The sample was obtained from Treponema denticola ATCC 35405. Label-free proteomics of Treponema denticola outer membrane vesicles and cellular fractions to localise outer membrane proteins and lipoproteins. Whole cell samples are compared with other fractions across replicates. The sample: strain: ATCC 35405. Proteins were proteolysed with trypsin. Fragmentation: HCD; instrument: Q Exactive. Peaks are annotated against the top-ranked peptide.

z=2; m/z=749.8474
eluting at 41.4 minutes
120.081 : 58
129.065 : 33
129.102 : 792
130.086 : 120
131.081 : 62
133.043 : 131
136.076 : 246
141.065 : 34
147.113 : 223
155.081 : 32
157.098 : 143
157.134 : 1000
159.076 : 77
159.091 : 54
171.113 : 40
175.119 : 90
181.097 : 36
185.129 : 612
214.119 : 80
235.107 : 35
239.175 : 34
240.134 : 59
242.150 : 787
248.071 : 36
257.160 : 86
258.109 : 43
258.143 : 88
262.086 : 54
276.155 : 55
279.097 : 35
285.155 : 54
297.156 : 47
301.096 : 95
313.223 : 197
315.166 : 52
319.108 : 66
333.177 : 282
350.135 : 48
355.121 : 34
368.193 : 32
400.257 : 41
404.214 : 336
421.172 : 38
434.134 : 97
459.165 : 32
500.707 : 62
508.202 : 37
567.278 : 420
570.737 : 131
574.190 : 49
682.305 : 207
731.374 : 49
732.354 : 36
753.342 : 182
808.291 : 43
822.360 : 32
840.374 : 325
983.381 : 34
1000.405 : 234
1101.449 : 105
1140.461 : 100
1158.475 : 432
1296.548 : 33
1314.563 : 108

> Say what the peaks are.
y1 147.11
y2 276.16
y3 333.18
y4 404.21
y5 567.28
y6 682.31
y7 753.34
y8 840.37
y9 1000.41
y9(2+) 500.71
y10 1101.45
y11 1158.48
y13 1314.56
b2 185.13
b3 242.15
y1-18 129.10
y1-17 130.09
y2-18 258.14
y3-18 315.17
y8-18 822.36
y9-17 983.38
y11-18 1140.46
y11-18(2+) 570.74
y13-18 1296.55
a2 157.13
int(AG) 129.07
int(GT-28) 131.08
int(GT-18) 141.07
int(GV) 157.10
int(GT) 159.08
int(IG) 171.11
int(GVG) 214.12
int(YA) 235.11
int(C(+57.02)S) 248.07
int(AGE) 258.11
int(TC(+57.02)) 262.09
int(DY) 279.10
int(GTC(+57.02)-18) 301.10
int(GTC(+57.02)) 319.11
int(ADY) 350.14
int(ADYA) 421.17
int(C(+57.02)SAD) 434.13
immonium C(cam) 133.04
immonium Y 136.08

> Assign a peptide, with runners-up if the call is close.
AIGVGTC(+57.02)SADYAGEK (prob. 0.99)

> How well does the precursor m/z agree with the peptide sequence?
m/z calculated: 749.8458. Resulting error: +2.2 ppm.